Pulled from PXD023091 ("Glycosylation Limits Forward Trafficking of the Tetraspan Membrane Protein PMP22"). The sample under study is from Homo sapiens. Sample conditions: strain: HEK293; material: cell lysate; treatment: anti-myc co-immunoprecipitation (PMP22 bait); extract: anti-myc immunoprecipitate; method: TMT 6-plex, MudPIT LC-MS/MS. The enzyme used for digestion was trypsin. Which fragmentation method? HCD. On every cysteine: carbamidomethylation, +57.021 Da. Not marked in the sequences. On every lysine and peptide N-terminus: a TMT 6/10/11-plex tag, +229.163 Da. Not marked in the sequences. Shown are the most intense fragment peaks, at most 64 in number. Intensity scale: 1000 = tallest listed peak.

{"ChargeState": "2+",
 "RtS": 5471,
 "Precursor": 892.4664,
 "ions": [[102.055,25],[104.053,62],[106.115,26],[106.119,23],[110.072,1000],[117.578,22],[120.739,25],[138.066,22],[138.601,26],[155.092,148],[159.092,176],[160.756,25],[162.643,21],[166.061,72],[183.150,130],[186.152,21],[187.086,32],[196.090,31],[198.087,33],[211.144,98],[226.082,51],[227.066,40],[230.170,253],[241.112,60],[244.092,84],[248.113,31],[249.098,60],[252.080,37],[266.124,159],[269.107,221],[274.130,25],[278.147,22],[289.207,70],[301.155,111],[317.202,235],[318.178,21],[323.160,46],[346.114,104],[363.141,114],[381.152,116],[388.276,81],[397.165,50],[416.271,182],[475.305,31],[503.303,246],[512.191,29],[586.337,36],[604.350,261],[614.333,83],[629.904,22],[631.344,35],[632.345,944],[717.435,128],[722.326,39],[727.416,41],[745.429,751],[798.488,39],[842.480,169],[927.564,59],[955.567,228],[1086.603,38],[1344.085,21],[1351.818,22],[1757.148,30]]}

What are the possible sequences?
SVSELPIMHQDWL
Confidence in the match: 99%

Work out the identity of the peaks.
110.072  imm H
632.345  b_4
745.429  b_5
604.350  a_4
230.170  intact tag
503.303  b_3
317.202  b_1
955.567  b_7
269.107  int. MH
416.271  b_2
159.092  imm W
842.480  b_6
266.124  int. HQ
183.150  int. LP-CO
717.435  a_5
381.152  int. HQD
211.144  int. LP
244.092  int. QD
614.333  b_4-H2O
388.276  a_2
289.207  a_1
104.053  imm M
241.112  int. MH-CO
397.165  int. MHQ
727.416  b_5-H2O
722.326  int. PIMHQD
1086.603  b_8
475.305  a_3
512.191  int. MHQD
102.055  imm E
318.178  y_2

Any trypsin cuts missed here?
No site was missed.

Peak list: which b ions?
b1, b2, b3, b4, b5, b6, b7 and b8.